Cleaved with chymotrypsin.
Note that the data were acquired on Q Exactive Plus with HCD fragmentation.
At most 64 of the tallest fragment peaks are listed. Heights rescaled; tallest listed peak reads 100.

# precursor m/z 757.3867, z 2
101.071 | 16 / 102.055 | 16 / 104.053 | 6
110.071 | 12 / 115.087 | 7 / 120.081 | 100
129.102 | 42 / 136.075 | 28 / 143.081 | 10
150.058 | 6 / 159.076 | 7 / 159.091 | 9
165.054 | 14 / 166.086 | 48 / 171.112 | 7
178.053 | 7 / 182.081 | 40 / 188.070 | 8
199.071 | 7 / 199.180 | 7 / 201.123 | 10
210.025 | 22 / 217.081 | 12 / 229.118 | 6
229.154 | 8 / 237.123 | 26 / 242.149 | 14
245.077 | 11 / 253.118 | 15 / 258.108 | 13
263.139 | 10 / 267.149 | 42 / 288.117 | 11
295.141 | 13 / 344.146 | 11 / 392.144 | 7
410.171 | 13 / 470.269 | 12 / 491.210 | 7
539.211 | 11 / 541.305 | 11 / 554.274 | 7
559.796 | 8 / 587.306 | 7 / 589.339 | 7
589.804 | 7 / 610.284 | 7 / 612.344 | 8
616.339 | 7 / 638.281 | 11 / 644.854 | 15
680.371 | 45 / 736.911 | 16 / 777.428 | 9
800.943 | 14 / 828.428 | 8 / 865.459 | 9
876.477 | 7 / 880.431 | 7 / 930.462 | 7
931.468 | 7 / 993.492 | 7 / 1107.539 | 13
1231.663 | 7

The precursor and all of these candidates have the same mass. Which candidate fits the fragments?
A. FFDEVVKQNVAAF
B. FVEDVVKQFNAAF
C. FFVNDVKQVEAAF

A.

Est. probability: 0.99
Matched peaks: imm F = 120.081; y1 = 166.086; a2 = 267.149; y2 = 237.123; imm E = 102.055; imm Q = 101.071; internal VAA = 242.149; b3 = 410.171; b2 = 295.141; b9 = 1107.539; internal VKQN = 470.269; b5 = 638.281; internal DEV = 344.146; b4 = 539.211; b7 = 865.459; y7 = 777.428; internal FDE = 392.144; b9^2+ = 554.274; b8 = 993.492; internal FDEV = 491.210; a5 = 610.284; y8 = 876.477